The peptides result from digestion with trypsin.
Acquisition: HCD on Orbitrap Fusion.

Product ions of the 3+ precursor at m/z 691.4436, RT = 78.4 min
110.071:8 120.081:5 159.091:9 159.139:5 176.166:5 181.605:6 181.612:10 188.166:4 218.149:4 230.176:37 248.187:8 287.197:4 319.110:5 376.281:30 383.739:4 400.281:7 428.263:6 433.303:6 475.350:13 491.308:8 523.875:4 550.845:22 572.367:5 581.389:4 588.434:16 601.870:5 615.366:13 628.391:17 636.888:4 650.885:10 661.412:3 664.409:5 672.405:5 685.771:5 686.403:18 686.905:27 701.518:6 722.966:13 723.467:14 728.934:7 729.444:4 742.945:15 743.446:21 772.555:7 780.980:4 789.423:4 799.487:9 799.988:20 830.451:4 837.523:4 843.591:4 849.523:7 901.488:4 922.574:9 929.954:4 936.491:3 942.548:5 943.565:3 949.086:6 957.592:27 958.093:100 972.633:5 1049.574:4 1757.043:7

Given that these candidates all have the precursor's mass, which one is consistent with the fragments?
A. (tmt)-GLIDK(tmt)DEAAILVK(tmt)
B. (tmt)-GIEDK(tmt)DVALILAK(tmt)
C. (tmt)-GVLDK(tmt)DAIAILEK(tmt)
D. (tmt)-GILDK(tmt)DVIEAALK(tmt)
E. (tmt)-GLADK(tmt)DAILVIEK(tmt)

A ((tmt)-GLIDK(tmt)DEAAILVK(tmt)).

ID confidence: secure, 99%
Fragment matches: 287.197: b1+, 376.281: y1+, 400.281: b2+, 475.350: y2+, 550.845: b6++, 588.434: y3+, 615.366: b7++, 628.391: b4+, 650.885: b8++, 685.771: parent-NH3+++, 686.403: b9++, 686.905: b9++ isotope, 701.518: y4+, 722.966: y9++, 723.467: y9++ isotope, 742.945: b10++, 743.446: b10++ isotope, 772.555: y5+, 799.487: b11++, 843.591: y6+, 972.633: y7+